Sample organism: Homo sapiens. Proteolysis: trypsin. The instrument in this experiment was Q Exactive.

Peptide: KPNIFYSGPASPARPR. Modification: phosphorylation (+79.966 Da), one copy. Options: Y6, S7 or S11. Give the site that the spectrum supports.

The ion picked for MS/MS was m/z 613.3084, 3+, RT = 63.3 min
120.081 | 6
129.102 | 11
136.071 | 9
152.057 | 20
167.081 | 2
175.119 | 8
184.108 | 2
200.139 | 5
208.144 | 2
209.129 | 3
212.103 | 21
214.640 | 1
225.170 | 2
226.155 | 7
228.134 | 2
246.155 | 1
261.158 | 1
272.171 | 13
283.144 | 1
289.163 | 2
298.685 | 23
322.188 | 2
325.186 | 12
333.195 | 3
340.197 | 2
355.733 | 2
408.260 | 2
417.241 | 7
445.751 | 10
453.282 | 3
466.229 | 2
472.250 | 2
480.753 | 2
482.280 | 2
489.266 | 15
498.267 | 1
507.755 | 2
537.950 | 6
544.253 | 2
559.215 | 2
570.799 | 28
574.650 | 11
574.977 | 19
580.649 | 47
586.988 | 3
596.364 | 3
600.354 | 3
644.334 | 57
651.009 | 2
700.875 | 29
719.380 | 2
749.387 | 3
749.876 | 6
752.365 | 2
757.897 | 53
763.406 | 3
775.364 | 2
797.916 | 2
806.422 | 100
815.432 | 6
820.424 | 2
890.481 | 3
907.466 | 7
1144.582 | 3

When tested against y8++ at 466.229 and b8 at 907.466, the placement at S11 holds and the placement at S7 does not. S11, not Y6, is consistent with y8++ at 466.229, b6 at 763.406 and b8 at 907.466. So it is S11: KPNIFYSGPAS[Phospho]PARPR.

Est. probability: 99%
Peak assignments: 175.119 = y1; 272.171 = y2; 214.640 = y3++; 596.364 = y5; 298.685 = y5++; 466.229 = y8++; 226.155 = b2; 340.197 = b3; 453.282 = b4; 600.354 = b5; 763.406 = b6; 907.466 = b8; 482.280 = y4-NH3; 333.195 = y6-H3PO4++; 417.241 = y8-H3PO4++; 445.751 = y9-H3PO4++; 489.266 = y10-H3PO4++; 570.799 = y11-H3PO4++; 644.334 = y12-H3PO4++; 700.875 = y13-H3PO4++; 757.897 = y14-H3PO4++; 806.422 = y15-H3PO4++; 208.144 = b2-H2O; 209.129 = b2-NH3; 322.188 = b3-H2O; 1144.582 = b11-H3PO4; 775.364 = b14-NH3++; 580.649 = precursor-H3PO4+++; 184.108 = PN-CO internal; 200.139 = NI-CO internal; 212.103 = PN internal; 228.134 = NI internal; 261.158 = IF internal; 325.186 = PNI internal; 120.081 = imm. F